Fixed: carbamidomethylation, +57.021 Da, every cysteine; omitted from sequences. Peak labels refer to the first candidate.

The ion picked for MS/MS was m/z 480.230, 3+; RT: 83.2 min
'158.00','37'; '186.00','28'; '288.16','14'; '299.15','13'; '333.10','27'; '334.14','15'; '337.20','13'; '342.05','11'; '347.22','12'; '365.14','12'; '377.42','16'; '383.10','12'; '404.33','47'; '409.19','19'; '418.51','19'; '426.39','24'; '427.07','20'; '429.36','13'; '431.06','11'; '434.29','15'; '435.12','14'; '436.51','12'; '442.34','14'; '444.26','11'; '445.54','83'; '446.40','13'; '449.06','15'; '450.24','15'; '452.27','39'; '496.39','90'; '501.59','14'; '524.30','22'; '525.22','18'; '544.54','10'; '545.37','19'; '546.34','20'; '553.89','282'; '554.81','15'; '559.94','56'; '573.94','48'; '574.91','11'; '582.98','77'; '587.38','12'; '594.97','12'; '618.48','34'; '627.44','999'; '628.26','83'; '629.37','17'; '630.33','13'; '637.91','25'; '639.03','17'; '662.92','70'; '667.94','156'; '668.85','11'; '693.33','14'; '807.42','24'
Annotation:
807.42 → y6
404.33 → y6^2+
496.39 → y8^2+ +AL
553.89 → y9^2+ +D
627.44 → y10^2+ +F
662.92 → y11^2+ +A
186.00 → b2 +NA
333.10 → b3 +F
618.48 → y10-H2O^2+
637.91 → b11-H2O^2+
158.00 → a2
Sequence: NAFDALNFHFDK, 99%
Mods: none; Elemental formula: C67H91N17O19; From protein: Lppt protein (mhp384, Q600S0); Residues: 83-94; Measured neutral mass: 1437.668 Da; Order taken from the database: A5-L6, N7-K12

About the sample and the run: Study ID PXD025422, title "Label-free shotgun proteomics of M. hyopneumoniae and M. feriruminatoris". Organisms in this study: Mesomycoplasma hyopneumoniae 232 and Mycoplasma feriruminatoris. Sample details: strain: 232; material: cells; medium: Hayflick medium without glucose with 0.5% sodium pyruvate; time: 48 h growth. enzyme=trypsin. Acquired on LTQ Orbitrap Velos with CID. Low-resolution MS/MS; allow 0.5 m/z on fragment masses.